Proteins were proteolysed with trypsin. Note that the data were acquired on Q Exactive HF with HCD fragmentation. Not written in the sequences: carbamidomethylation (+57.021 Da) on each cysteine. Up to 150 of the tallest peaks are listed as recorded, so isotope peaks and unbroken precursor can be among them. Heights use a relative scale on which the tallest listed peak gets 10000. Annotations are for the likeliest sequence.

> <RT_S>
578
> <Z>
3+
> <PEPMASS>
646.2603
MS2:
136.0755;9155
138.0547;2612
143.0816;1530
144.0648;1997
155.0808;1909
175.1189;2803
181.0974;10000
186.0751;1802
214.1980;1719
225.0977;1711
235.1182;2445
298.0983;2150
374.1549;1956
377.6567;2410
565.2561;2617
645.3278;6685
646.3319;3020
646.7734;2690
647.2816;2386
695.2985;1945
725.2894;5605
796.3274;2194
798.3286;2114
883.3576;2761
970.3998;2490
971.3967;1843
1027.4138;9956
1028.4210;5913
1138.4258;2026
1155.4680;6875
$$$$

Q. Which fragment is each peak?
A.
136.0755 → immonium Y
175.1189 → y1
225.0977 → HS internal
235.1182 → PH internal
298.0983 → CH internal
565.2561 → y4
695.2985 → y12^2
725.2894 → y5
796.3274 → y6
798.3286 → y14-H2O^2
883.3576 → y7
970.3998 → y8
971.3967 → y8 isotope
1027.4138 → y9
1028.4210 → y9 isotope
1155.4680 → y10

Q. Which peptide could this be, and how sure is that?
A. YCHSPHQGSSACMVCR 0.99

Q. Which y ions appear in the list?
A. y1, y4, y5, y6, y7, y8, y9, y10 and y12.

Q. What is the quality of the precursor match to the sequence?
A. The m/z calculates to 646.2605, so the error is -0.3 ppm.

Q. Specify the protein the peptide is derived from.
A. Dickkopf-related protein 2 (DKK2, Q9UBU2), residues 89 to 104.

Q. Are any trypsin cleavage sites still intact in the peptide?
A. Missed cleavages: none.